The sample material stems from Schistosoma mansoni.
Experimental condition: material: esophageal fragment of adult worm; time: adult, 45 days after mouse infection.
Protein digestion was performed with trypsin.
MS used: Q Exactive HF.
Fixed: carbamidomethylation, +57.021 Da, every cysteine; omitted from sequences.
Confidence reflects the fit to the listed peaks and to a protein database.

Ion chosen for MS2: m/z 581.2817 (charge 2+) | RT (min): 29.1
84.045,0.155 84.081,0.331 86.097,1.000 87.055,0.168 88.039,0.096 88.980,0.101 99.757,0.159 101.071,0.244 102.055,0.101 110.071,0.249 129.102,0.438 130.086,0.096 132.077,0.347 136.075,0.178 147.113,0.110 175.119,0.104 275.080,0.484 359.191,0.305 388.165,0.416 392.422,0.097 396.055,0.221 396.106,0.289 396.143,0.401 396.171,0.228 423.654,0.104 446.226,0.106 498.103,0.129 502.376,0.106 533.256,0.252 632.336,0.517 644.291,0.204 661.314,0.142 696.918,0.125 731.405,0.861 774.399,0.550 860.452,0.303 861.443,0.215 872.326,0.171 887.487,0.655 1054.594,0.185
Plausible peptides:
- NCLIQSSPDK: near certain
Chemical formula: C47H80N14O18S | Mass error: -0.6 ppm | Matched intensity: 53% | Bonds covered: 7 of 9 | Source protein: MAGUK homolog (A0A3Q0KLW0) | Protein's organism: Schistosoma mansoni
Assignments: 84.045 is imm(Q-NH3) | 84.081 is imm(K-NH3) | 86.097 is imm(L/I) | 87.055 is a1 | 88.039 is imm(D) | 101.071 is imm(Q) | 129.102 is y1-H2O | 130.086 is y1-NH3 | 147.113 is y1 | 275.080 is b2 | 359.191 is y3 | 388.165 is b3 | 446.226 is y4 | 533.256 is y5 | 644.291 is y6-NH3 | 661.314 is y6 | 774.399 is y7 | 887.487 is y8